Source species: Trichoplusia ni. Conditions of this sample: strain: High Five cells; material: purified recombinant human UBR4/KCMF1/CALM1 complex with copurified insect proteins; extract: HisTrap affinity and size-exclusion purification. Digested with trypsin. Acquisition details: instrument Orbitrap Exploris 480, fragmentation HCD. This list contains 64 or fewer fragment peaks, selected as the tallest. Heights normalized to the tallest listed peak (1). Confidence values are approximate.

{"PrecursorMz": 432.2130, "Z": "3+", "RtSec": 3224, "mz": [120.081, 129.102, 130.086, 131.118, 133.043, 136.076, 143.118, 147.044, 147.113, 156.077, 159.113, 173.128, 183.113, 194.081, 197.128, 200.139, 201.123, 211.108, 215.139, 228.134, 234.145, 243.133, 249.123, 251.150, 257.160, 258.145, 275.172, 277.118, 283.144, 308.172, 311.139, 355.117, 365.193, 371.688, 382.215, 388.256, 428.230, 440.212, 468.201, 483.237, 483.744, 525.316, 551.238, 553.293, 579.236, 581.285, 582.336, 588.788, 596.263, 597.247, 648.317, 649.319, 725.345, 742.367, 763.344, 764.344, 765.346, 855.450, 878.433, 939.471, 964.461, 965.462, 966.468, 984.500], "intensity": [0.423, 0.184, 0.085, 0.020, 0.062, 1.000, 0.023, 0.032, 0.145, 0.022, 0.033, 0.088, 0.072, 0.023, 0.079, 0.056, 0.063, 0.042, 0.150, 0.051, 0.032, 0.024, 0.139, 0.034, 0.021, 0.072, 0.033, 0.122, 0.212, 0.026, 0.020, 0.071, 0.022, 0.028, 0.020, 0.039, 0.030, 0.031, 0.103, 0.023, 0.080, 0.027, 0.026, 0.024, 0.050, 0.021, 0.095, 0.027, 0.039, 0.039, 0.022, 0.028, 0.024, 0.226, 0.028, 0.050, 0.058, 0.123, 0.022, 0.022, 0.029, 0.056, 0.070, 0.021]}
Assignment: YFEIC[+57.0215]GHIQK 0.99
Elemental formula: C59H87N15O16S; Bond coverage: 8 of 9; Protein match: Uncharacterized protein LOC113498285 (LOC113498285, A0A7E5W162); Position in protein: 128-137; Neutral mass: 1293.617 Da
Labelled peaks: [(120.081, "F immonium"), (129.102, "y(1)-H2O"), (130.086, "y(1)-NH3"), (133.043, "C(cam) immonium"), (136.076, "Y immonium"), (147.113, "y(1)"), (215.139, "internal EI-CO"), (243.133, "internal EI"), (249.123, "internal FE-CO"), (251.150, "internal HI"), (257.160, "y(2)-H2O"), (258.145, "y(2)-NH3"), (275.172, "y(2)"), (277.118, "internal FE"), (283.144, "a(2)"), (308.172, "internal GHI"), (311.139, "b(2)"), (355.117, "internal C[+57.0215]GH"), (371.688, "y(6)(2+)"), (388.256, "y(3)"), (428.230, "y(7)(2+)"), (468.201, "internal IC[+57.0215]GH"), (483.744, "y(8)-H2O(2+)"), (525.316, "y(4)"), (582.336, "y(5)"), (725.345, "y(6)-NH3"), (742.367, "y(6)"), (855.450, "y(7)"), (984.500, "y(8)")]